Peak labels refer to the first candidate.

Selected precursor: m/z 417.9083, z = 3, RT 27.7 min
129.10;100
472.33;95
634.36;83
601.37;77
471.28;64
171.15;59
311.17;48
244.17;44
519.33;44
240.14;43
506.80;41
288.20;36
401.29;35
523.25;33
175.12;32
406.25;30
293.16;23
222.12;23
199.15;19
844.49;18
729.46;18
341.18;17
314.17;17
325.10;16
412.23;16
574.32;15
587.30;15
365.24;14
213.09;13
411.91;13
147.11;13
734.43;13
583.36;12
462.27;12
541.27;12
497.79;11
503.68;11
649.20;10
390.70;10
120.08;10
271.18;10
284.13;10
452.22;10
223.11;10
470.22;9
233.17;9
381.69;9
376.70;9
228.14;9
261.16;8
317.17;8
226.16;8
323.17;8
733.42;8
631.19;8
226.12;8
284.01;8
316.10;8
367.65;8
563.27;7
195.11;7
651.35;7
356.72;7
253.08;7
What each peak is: 175.12 -> y1 | 213.09 -> internal PD | 222.12 -> b2-H2O | 223.11 -> b2-NH3 | 240.14 -> b2 | 271.18 -> y2-NH3 | 284.13 -> internal APD | 288.20 -> y2 | 293.16 -> b3-H2O | 311.17 -> b3 | 314.17 -> internal EAI | 317.17 -> b6-H2O++ | 341.18 -> internal PDK | 356.72 -> y6-NH3++ | 365.24 -> y6++ | 381.69 -> b7-H2O++ | 390.70 -> b7++ | 401.29 -> y3 | 411.91 -> precursor-H2O+++ | 412.23 -> precursor-NH3+++ | 462.27 -> y8-H2O++ | 470.22 -> internal PDKE | 471.28 -> y8++ | 472.33 -> y4 | 497.79 -> y9-H2O++ | 506.80 -> y9++ | 523.25 -> b5 | 541.27 -> internal PDKEA | 583.36 -> y5-H2O | 601.37 -> y5 | 651.35 -> b6 | 729.46 -> y6 | 844.49 -> y7
What it could be:
1. [Gln->pyro-Glu]-QKAPDKEAILR | confident, 99%
Elemental formula: C55H94N16O17
Calculated mass: 1250.6983 Da
Intensity explained: 57%
Species: Homo sapiens
Neutral mass: 1250.703 Da

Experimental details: The biological material was derived from Homo sapiens. Fragmentation mode: HCD.